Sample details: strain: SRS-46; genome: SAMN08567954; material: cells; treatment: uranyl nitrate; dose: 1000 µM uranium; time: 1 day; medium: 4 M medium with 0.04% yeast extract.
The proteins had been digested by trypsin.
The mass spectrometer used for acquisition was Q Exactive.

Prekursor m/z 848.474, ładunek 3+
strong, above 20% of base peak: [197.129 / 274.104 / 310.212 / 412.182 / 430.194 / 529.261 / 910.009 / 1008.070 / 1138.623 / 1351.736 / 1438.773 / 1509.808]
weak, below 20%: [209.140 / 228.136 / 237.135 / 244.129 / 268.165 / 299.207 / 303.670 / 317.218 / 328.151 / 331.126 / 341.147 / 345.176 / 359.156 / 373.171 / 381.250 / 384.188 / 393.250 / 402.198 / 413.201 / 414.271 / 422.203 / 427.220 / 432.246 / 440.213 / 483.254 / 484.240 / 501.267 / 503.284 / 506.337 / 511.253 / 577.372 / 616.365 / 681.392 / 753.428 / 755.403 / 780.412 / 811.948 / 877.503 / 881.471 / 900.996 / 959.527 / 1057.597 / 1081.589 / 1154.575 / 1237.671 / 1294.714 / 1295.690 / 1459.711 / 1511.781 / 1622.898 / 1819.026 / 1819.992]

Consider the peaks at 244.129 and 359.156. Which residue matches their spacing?
Subtraction gives 115.027, which matches the residue mass of aspartate (D) (115.027).

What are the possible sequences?
1. GVSDAVPVPVIASGGVGSLQHLADGIK (very likely, 90%)

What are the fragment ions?
mz,ion
197.13,int VP
244.13,b3
268.17,int AVP
274.10,int SDA
299.21,y3-H2O
310.21,int PVI
317.22,y3
341.15,b4-H2O
359.16,b4
373.17,int VSDA
381.25,int PVIA
393.25,int VPVP
402.20,a5
412.18,b5-H2O
430.19,b5
432.25,y4
501.27,a6
503.28,y5
506.34,int PVPVI
511.25,b6-H2O
529.26,b6
577.37,int PVPVIA
616.37,y6
753.43,y7
755.40,y16++
811.95,y17++
901.00,y19-H2O++
910.01,y19++
1008.07,y21++
1057.60,y22++
1081.59,y10
1138.62,y11
1294.71,y13
1351.74,y14
1438.77,y15
1509.81,y16
1622.90,y17
1819.03,y19

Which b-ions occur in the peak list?
b3, b4, b5 and b6.

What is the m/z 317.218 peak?
m/z 317.218 is identified as y3, representing the last 3 residues (GIK), charge 1+.